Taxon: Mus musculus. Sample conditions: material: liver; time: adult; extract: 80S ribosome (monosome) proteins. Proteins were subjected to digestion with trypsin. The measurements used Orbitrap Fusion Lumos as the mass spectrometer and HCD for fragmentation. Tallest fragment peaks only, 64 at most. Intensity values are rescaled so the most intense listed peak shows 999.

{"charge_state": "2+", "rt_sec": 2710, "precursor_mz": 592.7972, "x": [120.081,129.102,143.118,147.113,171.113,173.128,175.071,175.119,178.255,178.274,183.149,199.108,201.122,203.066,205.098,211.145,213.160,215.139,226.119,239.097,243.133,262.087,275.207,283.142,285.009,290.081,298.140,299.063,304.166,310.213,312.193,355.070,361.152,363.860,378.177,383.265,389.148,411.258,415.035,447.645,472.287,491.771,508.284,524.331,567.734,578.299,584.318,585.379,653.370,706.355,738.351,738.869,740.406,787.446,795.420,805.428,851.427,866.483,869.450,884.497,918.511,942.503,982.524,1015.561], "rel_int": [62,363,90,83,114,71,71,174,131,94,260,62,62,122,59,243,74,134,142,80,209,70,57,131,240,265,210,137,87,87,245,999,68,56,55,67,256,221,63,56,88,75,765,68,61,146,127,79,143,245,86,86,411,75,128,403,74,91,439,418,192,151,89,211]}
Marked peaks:
- y7, 869.450
- y6, 740.406
- b3-H2O, 298.140
- y1, 175.119
- y5, 653.370
- b2, 203.066
- y8, 982.524
- y8++, 491.771
- a2, 175.071
- y4, 524.331
Matches:
  DSLESELVHR 99%
Modified residues: none
Molecular formula: C49H81N15O19
Backbone bonds with an ion: 6 of 9
Protein: Transport and Golgi organization protein 1 homolog (Mia3, Q8BI84)
Protein positions: 536-545
Taxon: Mus musculus
Residues the ladder does not order: D1-S2, L7-H9